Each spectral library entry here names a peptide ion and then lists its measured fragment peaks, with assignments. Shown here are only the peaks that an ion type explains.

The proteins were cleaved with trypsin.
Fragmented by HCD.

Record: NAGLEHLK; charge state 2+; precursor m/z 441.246
110.071 85 imm. H
129.102 100 y1-H2O
130.086 51 y1-NH3
147.113 79 y1
186.087 14 b2
243.109 13 b3
348.705 19 y6^2
384.224 24 y7^2
526.298 31 y4
696.402 58 y6
767.440 39 y7
Estimated confidence: high
Competing matches: NAGLELHK (very low)

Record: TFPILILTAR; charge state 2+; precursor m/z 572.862
120.081 5 imm. F
175.119 4 y1
183.149 46 int. PI-CO
199.180 1 int. IL-CO
211.144 31 int. PI
221.128 63 a2
227.175 2 int. IL
246.156 2 y2
249.123 12 b2
324.228 18 int. PIL
330.177 1 y3-NH3
346.176 2 b3
347.204 8 y3
437.312 6 int. PILI
443.261 1 y4-NH3
448.800 35 y8^2
460.288 23 y4
522.334 1 y9^2
550.396 2 int. PILIL
686.455 100 y6
799.539 23 y7
879.566 1 y8-NH3
896.592 94 y8
Estimated confidence: high